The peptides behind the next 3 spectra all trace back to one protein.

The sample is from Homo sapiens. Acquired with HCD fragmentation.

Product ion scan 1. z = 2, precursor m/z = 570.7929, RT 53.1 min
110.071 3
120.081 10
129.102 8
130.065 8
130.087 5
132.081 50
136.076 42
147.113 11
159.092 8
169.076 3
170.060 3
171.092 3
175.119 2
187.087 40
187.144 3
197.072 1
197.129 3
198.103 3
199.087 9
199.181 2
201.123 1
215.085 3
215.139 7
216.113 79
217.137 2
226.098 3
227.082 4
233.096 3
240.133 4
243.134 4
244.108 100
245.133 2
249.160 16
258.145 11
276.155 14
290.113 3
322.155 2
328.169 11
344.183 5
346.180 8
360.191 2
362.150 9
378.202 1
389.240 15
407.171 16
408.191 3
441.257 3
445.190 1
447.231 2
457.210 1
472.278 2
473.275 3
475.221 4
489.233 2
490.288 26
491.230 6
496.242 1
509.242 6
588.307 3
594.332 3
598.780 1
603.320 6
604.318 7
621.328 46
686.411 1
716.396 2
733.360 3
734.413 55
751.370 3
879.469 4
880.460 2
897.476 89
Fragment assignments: 147.113: y1, 276.155: y2, 389.240: y3, 490.288: y4, 621.328: y5, 734.413: y6, 897.476: y7, 244.108: b2, 407.171: b3, 129.102: y1-H2O, 130.087: y1-NH3, 258.145: y2-H2O, 472.278: y4-H2O, 603.320: y5-H2O, 716.396: y6-H2O, 879.469: y7-H2O, 226.098: b2-H2O, 216.113: a2, 187.144: int(TL-CO), 197.129: int(TL-H2O), 215.085: int(MT-H2O), 215.139: int(TL), 217.137: int(LM-CO), 233.096: int(MT), 243.134: int(LE), 245.133: int(LM), 328.169: int(LMT-H2O), 344.183: int(TLE), 346.180: int(LMT), 475.221: int(MTLE), 509.242: int(YLMT), 136.076: Y immonium, 159.092: W immonium
Match: GWYLMTLEK
Est. probability: 99%

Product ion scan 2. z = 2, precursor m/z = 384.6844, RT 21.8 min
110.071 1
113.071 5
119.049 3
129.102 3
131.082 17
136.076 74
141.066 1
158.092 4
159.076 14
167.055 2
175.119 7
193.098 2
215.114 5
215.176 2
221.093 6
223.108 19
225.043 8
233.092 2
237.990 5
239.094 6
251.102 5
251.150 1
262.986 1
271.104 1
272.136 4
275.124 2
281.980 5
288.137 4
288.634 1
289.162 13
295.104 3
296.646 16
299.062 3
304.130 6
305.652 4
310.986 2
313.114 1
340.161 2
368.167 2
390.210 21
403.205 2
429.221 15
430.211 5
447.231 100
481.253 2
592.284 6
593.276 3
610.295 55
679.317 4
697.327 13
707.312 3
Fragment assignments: 175.119: y1, 289.162: y3, 390.210: y4, 447.231: y5, 610.295: y6, 305.652: y6^2+, 697.327: y7, 159.076: b2, 158.092: y1-NH3, 215.114: y2-NH3, 272.136: y3-NH3, 429.221: y5-H2O, 592.284: y6-H2O, 296.646: y6-H2O^2+, 679.317: y7-H2O, 340.161: y7-H2O^2+, 141.066: b2-H2O, 304.130: b3-H2O, 131.082: a2, 193.098: int(YG-CO), 221.093: int(YG), 223.108: int(SY-CO), 233.092: int(SY-H2O), 251.102: int(SY), 136.076: Y immonium
Match: ASYGTGGR
Est. probability: 99%

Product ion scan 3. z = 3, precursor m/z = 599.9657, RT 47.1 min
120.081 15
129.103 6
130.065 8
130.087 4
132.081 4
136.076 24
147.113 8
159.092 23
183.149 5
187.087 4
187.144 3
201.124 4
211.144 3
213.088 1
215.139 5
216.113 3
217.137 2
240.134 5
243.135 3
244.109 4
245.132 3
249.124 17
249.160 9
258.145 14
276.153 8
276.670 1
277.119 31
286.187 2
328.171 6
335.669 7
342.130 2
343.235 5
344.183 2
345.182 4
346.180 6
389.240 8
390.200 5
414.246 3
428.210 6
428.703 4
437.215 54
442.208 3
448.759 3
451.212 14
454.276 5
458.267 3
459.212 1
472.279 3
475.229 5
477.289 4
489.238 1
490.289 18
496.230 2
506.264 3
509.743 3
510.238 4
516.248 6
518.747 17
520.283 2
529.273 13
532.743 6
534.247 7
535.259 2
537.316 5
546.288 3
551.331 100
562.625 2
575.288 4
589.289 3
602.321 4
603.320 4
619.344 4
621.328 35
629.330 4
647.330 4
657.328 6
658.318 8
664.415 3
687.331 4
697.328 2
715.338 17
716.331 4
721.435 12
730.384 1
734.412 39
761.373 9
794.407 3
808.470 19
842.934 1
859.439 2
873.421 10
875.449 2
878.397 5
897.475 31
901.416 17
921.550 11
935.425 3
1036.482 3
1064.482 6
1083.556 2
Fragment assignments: 147.113: y1, 276.153: y2, 389.240: y3, 490.289: y4, 621.328: y5, 734.412: y6, 897.475: y7, 1083.556: y8, 414.246: b3, 529.273: b4, 658.318: b5, 715.338: b6, 901.416: b7, 451.212: b7^2+, 1064.482: b8, 532.743: b8^2+, 589.289: b9^2+, 129.103: y1-H2O, 130.087: y1-NH3, 258.145: y2-H2O, 472.279: y4-H2O, 603.320: y5-H2O, 697.328: b6-H2O, 442.208: b7-H2O^2+, 873.421: a7, 1036.482: a8, 328.171: int(LMT-H2O), 344.183: int(TLE), 346.180: int(LMT), 136.076: Y immonium, 159.092: W immonium
Match: RKEDEGWYLMTLEK
Est. probability: 99%

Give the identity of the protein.
Signaling lymphocytic activation molecule (SLAMF1, Q13291).

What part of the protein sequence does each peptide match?
ASYGTGGR (21-28), RKEDEGWYLMTLEK (111-124), GWYLMTLEK (116-124).

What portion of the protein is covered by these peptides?
The protein has 335 residues and they cover 22 of them (7%).